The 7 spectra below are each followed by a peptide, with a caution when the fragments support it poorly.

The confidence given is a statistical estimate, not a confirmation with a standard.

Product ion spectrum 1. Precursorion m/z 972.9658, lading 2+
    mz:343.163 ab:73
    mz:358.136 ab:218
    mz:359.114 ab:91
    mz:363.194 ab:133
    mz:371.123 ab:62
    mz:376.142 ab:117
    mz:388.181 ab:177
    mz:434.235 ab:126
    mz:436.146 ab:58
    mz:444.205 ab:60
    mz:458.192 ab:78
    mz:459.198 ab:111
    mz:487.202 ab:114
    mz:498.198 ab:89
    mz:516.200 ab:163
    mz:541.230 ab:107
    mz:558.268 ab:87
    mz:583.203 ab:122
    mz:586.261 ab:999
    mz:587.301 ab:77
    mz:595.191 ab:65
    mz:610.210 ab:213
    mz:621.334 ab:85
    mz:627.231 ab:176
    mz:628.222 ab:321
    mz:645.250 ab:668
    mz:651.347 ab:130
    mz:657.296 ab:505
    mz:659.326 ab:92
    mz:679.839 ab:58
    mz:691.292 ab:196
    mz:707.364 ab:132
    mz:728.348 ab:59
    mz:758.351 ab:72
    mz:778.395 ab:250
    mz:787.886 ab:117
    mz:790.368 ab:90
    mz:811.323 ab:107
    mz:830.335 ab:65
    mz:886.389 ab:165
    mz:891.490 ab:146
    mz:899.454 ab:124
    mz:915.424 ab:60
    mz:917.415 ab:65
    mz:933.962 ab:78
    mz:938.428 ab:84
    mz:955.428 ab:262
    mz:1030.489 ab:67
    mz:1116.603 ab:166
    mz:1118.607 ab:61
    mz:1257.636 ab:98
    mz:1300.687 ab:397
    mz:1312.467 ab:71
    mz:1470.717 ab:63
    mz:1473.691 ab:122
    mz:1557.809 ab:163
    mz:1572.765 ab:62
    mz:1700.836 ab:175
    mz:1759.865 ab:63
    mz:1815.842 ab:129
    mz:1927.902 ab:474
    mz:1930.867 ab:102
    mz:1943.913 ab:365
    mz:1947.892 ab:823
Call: AN(deam)NSQEPSPQLASSVASTR
Probability correct: 0.55
Lower-ranked matches: ANN(deam)SQEPSPQLASSVASTR 0.35
Same sequence; the site is what is uncertain.
Protein match: PDZ and LIM domain protein 5 (PDLIM5, Q96HC4) | Position in protein: 306-324 | Species: Homo sapiens
Annotation (first sequence):
    mz:343.163 ab:73 "?"
    mz:358.136 ab:218 "?"
    mz:359.114 ab:91 "?"
    mz:363.194 ab:133 "y3"
    mz:371.123 ab:62 "b4-NH3"
    mz:376.142 ab:117 "?"
    mz:388.181 ab:177 "?"
    mz:434.235 ab:126 "y4"
    mz:436.146 ab:58 "?"
    mz:444.205 ab:60 "?"
    mz:458.192 ab:78 "?"
    mz:459.198 ab:111 "?"
    mz:487.202 ab:114 "?"
    mz:498.198 ab:89 "b5-H2O"
    mz:516.200 ab:163 "b5"
    mz:541.230 ab:107 "?"
    mz:558.268 ab:87 "?"
    mz:583.203 ab:122 "?"
    mz:586.261 ab:999 "?"
    mz:587.301 ab:77 "?"
    mz:595.191 ab:65 "?"
    mz:610.210 ab:213 "?"
    mz:621.334 ab:85 "?"
    mz:627.231 ab:176 "b6-H2O"
    mz:628.222 ab:321 "b6-NH3"
    mz:645.250 ab:668 "b6"
    mz:651.347 ab:130 "?"
    mz:657.296 ab:505 "?"
    mz:659.326 ab:92 "?"
    mz:679.839 ab:58 "?"
    mz:691.292 ab:196 "?"
    mz:707.364 ab:132 "y7"
    mz:728.348 ab:59 "?"
    mz:758.351 ab:72 "?"
    mz:778.395 ab:250 "y8"
    mz:787.886 ab:117 "?"
    mz:790.368 ab:90 "?"
    mz:811.323 ab:107 "b8-H2O"
    mz:830.335 ab:65 "?"
    mz:886.389 ab:165 "?"
    mz:891.490 ab:146 "y9"
    mz:899.454 ab:124 "?"
    mz:915.424 ab:60 "?"
    mz:917.415 ab:65 "?"
    mz:933.962 ab:78 "?"
    mz:938.428 ab:84 "?"
    mz:955.428 ab:262 "?"
    mz:1030.489 ab:67 "?"
    mz:1116.603 ab:166 "y11"
    mz:1118.607 ab:61 "?"
    mz:1257.636 ab:98 "?"
    mz:1300.687 ab:397 "y13"
    mz:1312.467 ab:71 "?"
    mz:1470.717 ab:63 "?"
    mz:1473.691 ab:122 "?"
    mz:1557.809 ab:163 "y15"
    mz:1572.765 ab:62 "?"
    mz:1700.836 ab:175 "?"
    mz:1759.865 ab:63 "?"
    mz:1815.842 ab:129 "?"
    mz:1927.902 ab:474 "?"
    mz:1930.867 ab:102 "?"
    mz:1943.913 ab:365 "?"
    mz:1947.892 ab:823 "?"

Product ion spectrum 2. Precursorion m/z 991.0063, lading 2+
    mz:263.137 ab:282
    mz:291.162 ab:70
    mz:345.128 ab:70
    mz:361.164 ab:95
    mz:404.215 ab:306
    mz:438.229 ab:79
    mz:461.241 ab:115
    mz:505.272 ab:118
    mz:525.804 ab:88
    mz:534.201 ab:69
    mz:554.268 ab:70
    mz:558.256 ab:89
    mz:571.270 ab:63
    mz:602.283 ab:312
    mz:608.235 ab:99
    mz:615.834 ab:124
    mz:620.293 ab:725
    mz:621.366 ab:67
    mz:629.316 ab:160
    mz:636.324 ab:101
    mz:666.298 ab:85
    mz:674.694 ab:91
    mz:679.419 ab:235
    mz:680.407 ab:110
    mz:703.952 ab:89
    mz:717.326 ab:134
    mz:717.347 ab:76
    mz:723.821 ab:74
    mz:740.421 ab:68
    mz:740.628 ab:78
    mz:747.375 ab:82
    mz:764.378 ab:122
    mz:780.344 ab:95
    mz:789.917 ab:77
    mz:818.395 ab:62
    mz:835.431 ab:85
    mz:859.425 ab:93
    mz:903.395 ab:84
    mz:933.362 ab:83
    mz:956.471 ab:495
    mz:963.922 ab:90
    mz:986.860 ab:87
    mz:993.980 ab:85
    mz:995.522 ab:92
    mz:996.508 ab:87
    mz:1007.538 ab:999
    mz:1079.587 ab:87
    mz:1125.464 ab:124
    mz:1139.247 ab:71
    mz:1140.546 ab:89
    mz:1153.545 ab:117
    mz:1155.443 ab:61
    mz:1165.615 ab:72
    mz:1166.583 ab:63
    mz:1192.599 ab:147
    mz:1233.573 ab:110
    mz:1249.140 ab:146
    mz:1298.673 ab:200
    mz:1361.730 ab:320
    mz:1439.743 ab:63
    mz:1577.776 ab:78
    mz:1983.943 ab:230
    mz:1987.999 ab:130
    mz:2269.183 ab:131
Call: (+26)-TYITDPVSAPC(cam)APPLQPK
Probability correct: 0.40
Annotation:
    mz:263.137 ab:282 "a2"
    mz:291.162 ab:70 "?"
    mz:345.128 ab:70 "?"
    mz:361.164 ab:95 "?"
    mz:404.215 ab:306 "b3"
    mz:438.229 ab:79 "?"
    mz:461.241 ab:115 "?"
    mz:505.272 ab:118 "b4"
    mz:525.804 ab:88 "?"
    mz:534.201 ab:69 "?"
    mz:554.268 ab:70 "?"
    mz:558.256 ab:89 "?"
    mz:571.270 ab:63 "?"
    mz:602.283 ab:312 "b5-H2O"
    mz:608.235 ab:99 "?"
    mz:615.834 ab:124 "?"
    mz:620.293 ab:725 "b5"
    mz:621.366 ab:67 "?"
    mz:629.316 ab:160 "?"
    mz:636.324 ab:101 "int(PC(cam)APPL)"
    mz:666.298 ab:85 "?"
    mz:674.694 ab:91 "?"
    mz:679.419 ab:235 "y6"
    mz:680.407 ab:110 "?"
    mz:703.952 ab:89 "?"
    mz:717.326 ab:134 "?"
    mz:717.347 ab:76 "b6"
    mz:723.821 ab:74 "?"
    mz:740.421 ab:68 "?"
    mz:740.628 ab:78 "?"
    mz:747.375 ab:82 "?"
    mz:764.378 ab:122 "?"
    mz:780.344 ab:95 "?"
    mz:789.917 ab:77 "?"
    mz:818.395 ab:62 "?"
    mz:835.431 ab:85 "?"
    mz:859.425 ab:93 "?"
    mz:903.395 ab:84 "?"
    mz:933.362 ab:83 "?"
    mz:956.471 ab:495 "b9-H2O"
    mz:963.922 ab:90 "?"
    mz:986.860 ab:87 "?"
    mz:993.980 ab:85 "?"
    mz:995.522 ab:92 "?"
    mz:996.508 ab:87 "?"
    mz:1007.538 ab:999 "y9"
    mz:1079.587 ab:87 "?"
    mz:1125.464 ab:124 "?"
    mz:1139.247 ab:71 "?"
    mz:1140.546 ab:89 "?"
    mz:1153.545 ab:117 "?"
    mz:1155.443 ab:61 "?"
    mz:1165.615 ab:72 "y11"
    mz:1166.583 ab:63 "?"
    mz:1192.599 ab:147 "?"
    mz:1233.573 ab:110 "?"
    mz:1249.140 ab:146 "?"
    mz:1298.673 ab:200 "?"
    mz:1361.730 ab:320 "y13"
    mz:1439.743 ab:63 "?"
    mz:1577.776 ab:78 "y15"
    mz:1983.943 ab:230 "?"
    mz:1987.999 ab:130 "?"
    mz:2269.183 ab:131 "?"

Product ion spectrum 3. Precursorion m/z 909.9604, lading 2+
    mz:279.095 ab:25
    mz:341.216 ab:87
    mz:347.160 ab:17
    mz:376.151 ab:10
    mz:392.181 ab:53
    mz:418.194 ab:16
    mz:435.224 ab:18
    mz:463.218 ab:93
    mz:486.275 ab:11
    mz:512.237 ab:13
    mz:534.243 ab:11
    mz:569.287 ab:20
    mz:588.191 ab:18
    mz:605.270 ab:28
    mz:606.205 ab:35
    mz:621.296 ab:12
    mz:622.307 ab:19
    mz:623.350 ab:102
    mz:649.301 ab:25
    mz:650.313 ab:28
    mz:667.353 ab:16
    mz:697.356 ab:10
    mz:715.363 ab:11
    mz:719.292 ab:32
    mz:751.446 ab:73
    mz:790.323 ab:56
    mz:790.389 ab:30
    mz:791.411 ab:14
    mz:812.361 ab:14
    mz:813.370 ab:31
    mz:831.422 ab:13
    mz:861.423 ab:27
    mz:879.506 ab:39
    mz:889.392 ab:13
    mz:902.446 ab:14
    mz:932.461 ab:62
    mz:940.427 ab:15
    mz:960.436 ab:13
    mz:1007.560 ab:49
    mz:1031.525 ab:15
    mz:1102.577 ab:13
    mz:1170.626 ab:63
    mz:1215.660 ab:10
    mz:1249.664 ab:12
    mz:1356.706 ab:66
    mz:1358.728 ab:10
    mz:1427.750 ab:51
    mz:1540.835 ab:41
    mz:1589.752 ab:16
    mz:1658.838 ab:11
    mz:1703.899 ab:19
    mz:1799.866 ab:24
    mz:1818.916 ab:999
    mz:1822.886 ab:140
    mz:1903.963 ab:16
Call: N(deam)YLAWYQQKPGQPPK
Probability correct: 0.98
Chemical formula: C86H123N21O23 | Protein match: Immunoglobulin kappa variable 4-1 (IGKV4-1, P06312) | Position in protein: 57-71 | Species: Homo sapiens | Stretches of unproven order: P10-Q12, P13-K15
Annotation:
    mz:279.095 ab:25 "b2"
    mz:341.216 ab:87 "y3"
    mz:347.160 ab:17 "?"
    mz:376.151 ab:10 "?"
    mz:392.181 ab:53 "b3"
    mz:418.194 ab:16 "?"
    mz:435.224 ab:18 "a4"
    mz:463.218 ab:93 "b4"
    mz:486.275 ab:11 "?"
    mz:512.237 ab:13 "?"
    mz:534.243 ab:11 "?"
    mz:569.287 ab:20 "?"
    mz:588.191 ab:18 "?"
    mz:605.270 ab:28 "?"
    mz:606.205 ab:35 "?"
    mz:621.296 ab:12 "?"
    mz:622.307 ab:19 "?"
    mz:623.350 ab:102 "y6"
    mz:649.301 ab:25 "b5"
    mz:650.313 ab:28 "?"
    mz:667.353 ab:16 "?"
    mz:697.356 ab:10 "?"
    mz:715.363 ab:11 "?"
    mz:719.292 ab:32 "?"
    mz:751.446 ab:73 "y7"
    mz:790.323 ab:56 "?"
    mz:790.389 ab:30 "?"
    mz:791.411 ab:14 "?"
    mz:812.361 ab:14 "b6"
    mz:813.370 ab:31 "?"
    mz:831.422 ab:13 "?"
    mz:861.423 ab:27 "?"
    mz:879.506 ab:39 "y8"
    mz:889.392 ab:13 "?"
    mz:902.446 ab:14 "?"
    mz:932.461 ab:62 "?"
    mz:940.427 ab:15 "b7"
    mz:960.436 ab:13 "?"
    mz:1007.560 ab:49 "y9"
    mz:1031.525 ab:15 "?"
    mz:1102.577 ab:13 "?"
    mz:1170.626 ab:63 "y10"
    mz:1215.660 ab:10 "?"
    mz:1249.664 ab:12 "?"
    mz:1356.706 ab:66 "y11"
    mz:1358.728 ab:10 "?"
    mz:1427.750 ab:51 "y12"
    mz:1540.835 ab:41 "y13"
    mz:1589.752 ab:16 "?"
    mz:1658.838 ab:11 "?"
    mz:1703.899 ab:19 "y14"
    mz:1799.866 ab:24 "?"
    mz:1818.916 ab:999 "p"
    mz:1822.886 ab:140 "?"
    mz:1903.963 ab:16 "?"

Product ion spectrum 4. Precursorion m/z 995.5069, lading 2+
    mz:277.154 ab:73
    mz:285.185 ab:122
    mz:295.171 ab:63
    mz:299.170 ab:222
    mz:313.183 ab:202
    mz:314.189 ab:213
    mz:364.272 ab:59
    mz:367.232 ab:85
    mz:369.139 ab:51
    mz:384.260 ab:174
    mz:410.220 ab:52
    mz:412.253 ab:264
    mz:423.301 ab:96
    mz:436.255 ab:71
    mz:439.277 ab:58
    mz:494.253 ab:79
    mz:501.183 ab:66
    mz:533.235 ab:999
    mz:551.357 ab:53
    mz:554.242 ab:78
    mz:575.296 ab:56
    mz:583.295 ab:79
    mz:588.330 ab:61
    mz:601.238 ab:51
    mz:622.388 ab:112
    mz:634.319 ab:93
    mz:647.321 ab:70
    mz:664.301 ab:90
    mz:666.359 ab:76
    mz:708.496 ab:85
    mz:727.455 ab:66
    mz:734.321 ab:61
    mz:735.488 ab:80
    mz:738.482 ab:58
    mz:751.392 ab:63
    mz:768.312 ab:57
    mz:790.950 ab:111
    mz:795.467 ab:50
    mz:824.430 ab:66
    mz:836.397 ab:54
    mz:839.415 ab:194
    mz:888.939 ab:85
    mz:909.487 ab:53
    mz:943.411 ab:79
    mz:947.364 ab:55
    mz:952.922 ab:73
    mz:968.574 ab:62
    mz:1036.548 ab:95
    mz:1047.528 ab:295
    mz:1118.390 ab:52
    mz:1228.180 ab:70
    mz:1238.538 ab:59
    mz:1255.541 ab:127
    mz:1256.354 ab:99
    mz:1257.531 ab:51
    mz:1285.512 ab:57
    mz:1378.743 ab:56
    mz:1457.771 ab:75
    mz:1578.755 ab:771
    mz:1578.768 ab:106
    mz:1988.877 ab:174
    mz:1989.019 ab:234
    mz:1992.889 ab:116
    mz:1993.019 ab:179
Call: AIGAVPLIQ(deam)GEYMIPC(cam)EK
Probability correct: 0.70
Annotation:
    mz:277.154 ab:73 "?"
    mz:285.185 ab:122 "?"
    mz:295.171 ab:63 "b4-H2O"
    mz:299.170 ab:222 "?"
    mz:313.183 ab:202 "b4"
    mz:314.189 ab:213 "?"
    mz:364.272 ab:59 "?"
    mz:367.232 ab:85 "?"
    mz:369.139 ab:51 "?"
    mz:384.260 ab:174 "a5"
    mz:410.220 ab:52 "?"
    mz:412.253 ab:264 "b5"
    mz:423.301 ab:96 "?"
    mz:436.255 ab:71 "?"
    mz:439.277 ab:58 "?"
    mz:494.253 ab:79 "?"
    mz:501.183 ab:66 "?"
    mz:533.235 ab:999 "y4"
    mz:551.357 ab:53 "?"
    mz:554.242 ab:78 "?"
    mz:575.296 ab:56 "?"
    mz:583.295 ab:79 "?"
    mz:588.330 ab:61 "?"
    mz:601.238 ab:51 "?"
    mz:622.388 ab:112 "b7"
    mz:634.319 ab:93 "?"
    mz:647.321 ab:70 "?"
    mz:664.301 ab:90 "?"
    mz:666.359 ab:76 "?"
    mz:708.496 ab:85 "?"
    mz:727.455 ab:66 "?"
    mz:734.321 ab:61 "?"
    mz:735.488 ab:80 "b8"
    mz:738.482 ab:58 "?"
    mz:751.392 ab:63 "?"
    mz:768.312 ab:57 "?"
    mz:790.950 ab:111 "?"
    mz:795.467 ab:50 "?"
    mz:824.430 ab:66 "?"
    mz:836.397 ab:54 "?"
    mz:839.415 ab:194 "y14^2+"
    mz:888.939 ab:85 "?"
    mz:909.487 ab:53 "?"
    mz:943.411 ab:79 "?"
    mz:947.364 ab:55 "?"
    mz:952.922 ab:73 "?"
    mz:968.574 ab:62 "?"
    mz:1036.548 ab:95 "?"
    mz:1047.528 ab:295 "?"
    mz:1118.390 ab:52 "?"
    mz:1228.180 ab:70 "?"
    mz:1238.538 ab:59 "?"
    mz:1255.541 ab:127 "y10"
    mz:1256.354 ab:99 "?"
    mz:1257.531 ab:51 "?"
    mz:1285.512 ab:57 "?"
    mz:1378.743 ab:56 "?"
    mz:1457.771 ab:75 "b14"
    mz:1578.755 ab:771 "y13"
    mz:1578.768 ab:106 "?"
    mz:1988.877 ab:174 "?"
    mz:1989.019 ab:234 "?"
    mz:1992.889 ab:116 "?"
    mz:1993.019 ab:179 "?"

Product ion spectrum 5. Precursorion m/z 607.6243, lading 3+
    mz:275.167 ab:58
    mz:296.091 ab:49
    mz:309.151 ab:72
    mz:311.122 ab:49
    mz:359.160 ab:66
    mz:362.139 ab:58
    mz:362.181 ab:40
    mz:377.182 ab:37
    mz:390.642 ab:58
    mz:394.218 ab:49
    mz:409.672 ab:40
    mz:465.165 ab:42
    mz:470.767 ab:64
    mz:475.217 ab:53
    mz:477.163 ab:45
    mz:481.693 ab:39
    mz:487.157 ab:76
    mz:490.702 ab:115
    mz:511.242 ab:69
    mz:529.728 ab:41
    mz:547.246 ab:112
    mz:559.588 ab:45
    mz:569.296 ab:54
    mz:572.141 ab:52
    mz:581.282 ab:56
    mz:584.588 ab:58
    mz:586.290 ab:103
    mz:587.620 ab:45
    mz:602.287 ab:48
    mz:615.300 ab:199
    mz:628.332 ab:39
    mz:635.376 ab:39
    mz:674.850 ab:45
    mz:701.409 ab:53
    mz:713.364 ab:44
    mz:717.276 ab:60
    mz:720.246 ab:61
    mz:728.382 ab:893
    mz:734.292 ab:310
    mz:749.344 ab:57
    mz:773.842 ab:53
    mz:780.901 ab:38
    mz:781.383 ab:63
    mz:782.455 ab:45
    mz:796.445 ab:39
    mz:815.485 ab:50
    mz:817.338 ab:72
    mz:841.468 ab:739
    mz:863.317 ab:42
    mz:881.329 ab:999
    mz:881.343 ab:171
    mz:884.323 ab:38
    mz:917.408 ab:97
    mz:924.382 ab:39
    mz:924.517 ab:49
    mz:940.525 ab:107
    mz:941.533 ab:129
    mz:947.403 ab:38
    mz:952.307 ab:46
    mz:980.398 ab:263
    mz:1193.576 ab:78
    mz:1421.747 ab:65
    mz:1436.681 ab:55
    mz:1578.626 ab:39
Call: KLEDEILVM(ox)DDQNN(deam)K
Probability correct: 0.55
Lower-ranked matches: KLEDEILVM(ox)DDQN(deam)NK 0.25; KLEDEILVM(ox)DDQ(deam)NNK 0.05
Same sequence; the site is what is uncertain.
Protein match: Myosin-11 (MYH11, P35749) | Position in protein: 982-996 | Species: Homo sapiens
Annotation (first sequence):
    mz:275.167 ab:58 "?"
    mz:296.091 ab:49 "?"
    mz:309.151 ab:72 "?"
    mz:311.122 ab:49 "?"
    mz:359.160 ab:66 "y3-NH3"
    mz:362.139 ab:58 "int(VM(ox)D)"
    mz:362.181 ab:40 "?"
    mz:377.182 ab:37 "?"
    mz:390.642 ab:58 "?"
    mz:394.218 ab:49 "?"
    mz:409.672 ab:40 "?"
    mz:465.165 ab:42 "?"
    mz:470.767 ab:64 "b8^2+"
    mz:475.217 ab:53 "?"
    mz:477.163 ab:45 "int(VM(ox)DD)"
    mz:481.693 ab:39 "y8-H2O^2+"
    mz:487.157 ab:76 "?"
    mz:490.702 ab:115 "y8^2+"
    mz:511.242 ab:69 "?"
    mz:529.728 ab:41 "?"
    mz:547.246 ab:112 "y9^2+"
    mz:559.588 ab:45 "?"
    mz:569.296 ab:54 "?"
    mz:572.141 ab:52 "?"
    mz:581.282 ab:56 "?"
    mz:584.588 ab:58 "?"
    mz:586.290 ab:103 "p-CH4SO^3+"
    mz:587.620 ab:45 "?"
    mz:602.287 ab:48 "?"
    mz:615.300 ab:199 "b5"
    mz:628.332 ab:39 "?"
    mz:635.376 ab:39 "?"
    mz:674.850 ab:45 "?"
    mz:701.409 ab:53 "?"
    mz:713.364 ab:44 "?"
    mz:717.276 ab:60 "y6-NH3"
    mz:720.246 ab:61 "?"
    mz:728.382 ab:893 "b6"
    mz:734.292 ab:310 "y6"
    mz:749.344 ab:57 "?"
    mz:773.842 ab:53 "?"
    mz:780.901 ab:38 "?"
    mz:781.383 ab:63 "?"
    mz:782.455 ab:45 "?"
    mz:796.445 ab:39 "?"
    mz:815.485 ab:50 "?"
    mz:817.338 ab:72 "?"
    mz:841.468 ab:739 "b7"
    mz:863.317 ab:42 "y7-H2O"
    mz:881.329 ab:999 "y7"
    mz:881.343 ab:171 "?"
    mz:884.323 ab:38 "?"
    mz:917.408 ab:97 "?"
    mz:924.382 ab:39 "?"
    mz:924.517 ab:49 "?"
    mz:940.525 ab:107 "b8"
    mz:941.533 ab:129 "?"
    mz:947.403 ab:38 "?"
    mz:952.307 ab:46 "?"
    mz:980.398 ab:263 "y8"
    mz:1193.576 ab:78 "?"
    mz:1421.747 ab:65 "?"
    mz:1436.681 ab:55 "?"
    mz:1578.626 ab:39 "?"

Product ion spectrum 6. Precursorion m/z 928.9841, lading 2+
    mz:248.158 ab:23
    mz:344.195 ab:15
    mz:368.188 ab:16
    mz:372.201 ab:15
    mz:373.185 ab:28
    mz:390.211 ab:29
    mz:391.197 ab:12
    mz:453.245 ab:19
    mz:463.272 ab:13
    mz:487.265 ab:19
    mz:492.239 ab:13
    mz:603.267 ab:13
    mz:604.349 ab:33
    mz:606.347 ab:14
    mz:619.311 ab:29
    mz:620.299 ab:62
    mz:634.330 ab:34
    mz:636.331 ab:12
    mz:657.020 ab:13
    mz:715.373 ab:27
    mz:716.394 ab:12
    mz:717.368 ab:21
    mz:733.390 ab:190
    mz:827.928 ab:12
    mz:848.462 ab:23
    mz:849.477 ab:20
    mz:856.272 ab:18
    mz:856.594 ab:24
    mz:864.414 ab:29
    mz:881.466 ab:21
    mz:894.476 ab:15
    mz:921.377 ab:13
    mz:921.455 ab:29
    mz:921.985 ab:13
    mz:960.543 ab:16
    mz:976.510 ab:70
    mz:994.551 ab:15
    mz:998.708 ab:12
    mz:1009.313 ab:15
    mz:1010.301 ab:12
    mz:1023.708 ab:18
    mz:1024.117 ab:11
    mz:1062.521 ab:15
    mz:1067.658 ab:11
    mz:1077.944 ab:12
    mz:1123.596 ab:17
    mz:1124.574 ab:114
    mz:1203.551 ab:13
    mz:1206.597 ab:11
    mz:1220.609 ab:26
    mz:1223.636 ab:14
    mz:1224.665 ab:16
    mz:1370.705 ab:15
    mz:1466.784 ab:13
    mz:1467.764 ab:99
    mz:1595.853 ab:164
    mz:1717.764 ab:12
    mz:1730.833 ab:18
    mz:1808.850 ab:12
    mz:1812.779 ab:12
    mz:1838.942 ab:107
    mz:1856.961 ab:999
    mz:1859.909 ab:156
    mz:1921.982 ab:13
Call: FNKPFVFLMIEQ(deam)NTK
Probability correct: 0.25
Lower-ranked matches: FNKPFVFLMIEQN(deam)TK 0.05
Same sequence; the site is what is uncertain.
Annotation (first sequence):
    mz:248.158 ab:23 "y2"
    mz:344.195 ab:15 "y3-H2O"
    mz:368.188 ab:16 "?"
    mz:372.201 ab:15 "b3-H2O"
    mz:373.185 ab:28 "b3-NH3"
    mz:390.211 ab:29 "b3"
    mz:391.197 ab:12 "?"
    mz:453.245 ab:19 "?"
    mz:463.272 ab:13 "?"
    mz:487.265 ab:19 "b4"
    mz:492.239 ab:13 "?"
    mz:603.267 ab:13 "y5-NH3"
    mz:604.349 ab:33 "int(PFVFL)"
    mz:606.347 ab:14 "?"
    mz:619.311 ab:29 "?"
    mz:620.299 ab:62 "y5"
    mz:634.330 ab:34 "b5"
    mz:636.331 ab:12 "?"
    mz:657.020 ab:13 "?"
    mz:715.373 ab:27 "y6-H2O"
    mz:716.394 ab:12 "?"
    mz:717.368 ab:21 "?"
    mz:733.390 ab:190 "b6"
    mz:827.928 ab:12 "?"
    mz:848.462 ab:23 "?"
    mz:849.477 ab:20 "?"
    mz:856.272 ab:18 "?"
    mz:856.594 ab:24 "?"
    mz:864.414 ab:29 "y7"
    mz:881.466 ab:21 "?"
    mz:894.476 ab:15 "?"
    mz:921.377 ab:13 "?"
    mz:921.455 ab:29 "?"
    mz:921.985 ab:13 "?"
    mz:960.543 ab:16 "?"
    mz:976.510 ab:70 "b8-NH3"
    mz:994.551 ab:15 "?"
    mz:998.708 ab:12 "?"
    mz:1009.313 ab:15 "?"
    mz:1010.301 ab:12 "?"
    mz:1023.708 ab:18 "?"
    mz:1024.117 ab:11 "?"
    mz:1062.521 ab:15 "?"
    mz:1067.658 ab:11 "?"
    mz:1077.944 ab:12 "?"
    mz:1123.596 ab:17 "?"
    mz:1124.574 ab:114 "b9"
    mz:1203.551 ab:13 "?"
    mz:1206.597 ab:11 "y10-NH3"
    mz:1220.609 ab:26 "?"
    mz:1223.636 ab:14 "y10"
    mz:1224.665 ab:16 "?"
    mz:1370.705 ab:15 "y11"
    mz:1466.784 ab:13 "?"
    mz:1467.764 ab:99 "y12"
    mz:1595.853 ab:164 "y13"
    mz:1717.764 ab:12 "?"
    mz:1730.833 ab:18 "?"
    mz:1808.850 ab:12 "?"
    mz:1812.779 ab:12 "?"
    mz:1838.942 ab:107 "?"
    mz:1856.961 ab:999 "p"
    mz:1859.909 ab:156 "?"
    mz:1921.982 ab:13 "?"

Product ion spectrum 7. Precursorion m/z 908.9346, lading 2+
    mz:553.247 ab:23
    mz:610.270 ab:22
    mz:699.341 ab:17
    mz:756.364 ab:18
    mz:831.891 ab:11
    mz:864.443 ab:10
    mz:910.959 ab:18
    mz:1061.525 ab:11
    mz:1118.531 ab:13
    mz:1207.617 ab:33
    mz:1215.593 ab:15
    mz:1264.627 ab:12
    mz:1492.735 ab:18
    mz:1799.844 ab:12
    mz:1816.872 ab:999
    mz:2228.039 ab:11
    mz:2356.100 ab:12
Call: GPP(ox)GPMGPP(ox)GLAGPPGESGR
Probability correct: 0.35
Annotation:
    mz:553.247 ab:23 "b6"
    mz:610.270 ab:22 "b7"
    mz:699.341 ab:17 "y7"
    mz:756.364 ab:18 "y8"
    mz:831.891 ab:11 "y18^2+"
    mz:864.443 ab:10 "?"
    mz:910.959 ab:18 "?"
    mz:1061.525 ab:11 "b12"
    mz:1118.531 ab:13 "b13"
    mz:1207.617 ab:33 "y13"
    mz:1215.593 ab:15 "b14"
    mz:1264.627 ab:12 "y14"
    mz:1492.735 ab:18 "y16"
    mz:1799.844 ab:12 "?"
    mz:1816.872 ab:999 "p"
    mz:2228.039 ab:11 "?"
    mz:2356.100 ab:12 "?"

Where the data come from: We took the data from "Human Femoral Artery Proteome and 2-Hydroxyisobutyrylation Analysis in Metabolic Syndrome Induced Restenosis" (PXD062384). The sample analysed here came from Homo sapiens. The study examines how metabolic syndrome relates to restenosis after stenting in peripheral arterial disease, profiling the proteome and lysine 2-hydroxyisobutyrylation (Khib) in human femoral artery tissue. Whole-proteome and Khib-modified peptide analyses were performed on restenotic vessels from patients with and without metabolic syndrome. enzyme=trypsin. Data were collected on timsTOF Pro. Where isotope peaks gave a fragment's charge, it was converted to its singly charged m/z.